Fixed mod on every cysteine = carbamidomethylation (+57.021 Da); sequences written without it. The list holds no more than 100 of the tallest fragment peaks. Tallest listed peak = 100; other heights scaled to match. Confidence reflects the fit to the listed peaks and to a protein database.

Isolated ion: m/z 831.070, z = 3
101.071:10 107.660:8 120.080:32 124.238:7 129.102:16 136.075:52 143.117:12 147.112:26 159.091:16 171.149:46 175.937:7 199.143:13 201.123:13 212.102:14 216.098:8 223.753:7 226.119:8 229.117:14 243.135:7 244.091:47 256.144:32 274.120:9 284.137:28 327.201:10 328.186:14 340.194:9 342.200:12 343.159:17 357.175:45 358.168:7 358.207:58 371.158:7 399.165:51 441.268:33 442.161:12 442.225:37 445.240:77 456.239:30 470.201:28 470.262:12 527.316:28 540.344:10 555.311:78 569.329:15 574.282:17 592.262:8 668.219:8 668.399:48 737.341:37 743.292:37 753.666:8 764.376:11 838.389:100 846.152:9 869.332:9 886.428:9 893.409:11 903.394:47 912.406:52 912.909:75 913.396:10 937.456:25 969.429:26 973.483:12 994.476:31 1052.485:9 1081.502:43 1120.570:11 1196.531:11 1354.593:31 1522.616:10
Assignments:
101.071	Imm-Q
129.102	y1-18
136.075	Imm-Y
147.112	y1
159.091	Imm-W
171.149	a2
199.143	b2
201.123	VT internal
212.102	PN internal
216.098	QD-28 internal
229.117	DL internal
244.091	QD internal
256.144	PW-28 internal
284.137	PW internal
327.201	b3
340.194	y3-18
342.200	DLI internal
343.159	VQD internal
357.175	QDL internal
358.207	y3
399.165	PWD internal
442.225	b4
445.240	y4
456.239	VQDL internal
470.201	PWDA internal
470.262	QDLI internal
527.316	a5
555.311	b5
574.282	y5
668.399	b6
737.341	y6
838.389	y7
903.394	y17-18(2+)
912.406	y17(2+)
912.909	y17(2+) 13C
937.456	y8
994.476	y9
1081.502	y10
1120.570	b10-17
1196.531	y11
1354.593	y13
First choice: VVQDLIPWDAGTDSGVTYESPNK
Reliability: 0.99
Mods: none
Formula: C110H167N27O39
Matched intensity: 78%
Bonds covered: 16 of 22
Order taken from the database: P7-A10, G11-T12, P21-N22

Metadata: Origin (species): Homo sapiens. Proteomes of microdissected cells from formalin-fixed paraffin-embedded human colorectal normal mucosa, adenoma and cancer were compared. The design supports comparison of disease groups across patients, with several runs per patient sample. Recorded for this sample: material: colorectal tissue, microdissected cells (FFPE); clinical group: normal mucosa. Digestion protease: trypsin. Fragmentation technique: HCD.